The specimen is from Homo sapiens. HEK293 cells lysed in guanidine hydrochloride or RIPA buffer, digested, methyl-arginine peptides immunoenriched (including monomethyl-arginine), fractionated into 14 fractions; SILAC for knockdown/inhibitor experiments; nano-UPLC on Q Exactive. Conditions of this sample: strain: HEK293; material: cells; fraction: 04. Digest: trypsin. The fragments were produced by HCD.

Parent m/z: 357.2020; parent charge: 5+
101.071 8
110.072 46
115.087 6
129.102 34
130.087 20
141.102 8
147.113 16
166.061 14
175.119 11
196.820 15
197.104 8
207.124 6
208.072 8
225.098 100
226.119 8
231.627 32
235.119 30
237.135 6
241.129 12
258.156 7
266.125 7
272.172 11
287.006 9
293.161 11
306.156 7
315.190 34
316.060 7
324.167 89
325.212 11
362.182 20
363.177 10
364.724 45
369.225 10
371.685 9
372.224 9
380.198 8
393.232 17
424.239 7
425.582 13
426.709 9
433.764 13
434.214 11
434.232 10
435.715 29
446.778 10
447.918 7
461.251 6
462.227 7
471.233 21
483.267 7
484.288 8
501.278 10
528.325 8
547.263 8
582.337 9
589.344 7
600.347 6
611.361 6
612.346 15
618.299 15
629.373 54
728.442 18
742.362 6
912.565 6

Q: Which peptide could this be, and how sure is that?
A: {"SHVPSPHQALVTRPQK": "confident"}

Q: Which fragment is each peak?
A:
147.113: y1
372.224: y3
528.325: y4
629.373: y5
315.190: y5^2
728.442: y6
364.724: y6^2
912.565: y8
589.344: y10^2
393.232: y10^3
425.582: y11^3
225.098: b2
324.167: b3
742.362: b7
371.685: b7^2
435.715: b8^2
471.233: b9^2
129.102: y1-H2O
130.087: y1-NH3
611.361: y5-H2O
612.346: y5-NH3
306.156: b3-H2O
426.709: b8-H2O^2
462.227: b9-H2O^2
197.104: a2
207.124: internal PH-CO
226.119: internal PQ
235.119: internal PH
237.135: internal HV
258.156: internal TR
266.125: internal HQ
363.177: internal PHQ
434.214: internal PHQA
483.267: internal TRPQ
547.263: internal PSPHQ
618.299: internal PSPHQA
101.071: imm(Q)
110.072: imm(H)

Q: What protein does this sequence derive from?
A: Adrenocortical dysplasia protein homolog (ACD, Q96AP0), residues 352 to 367.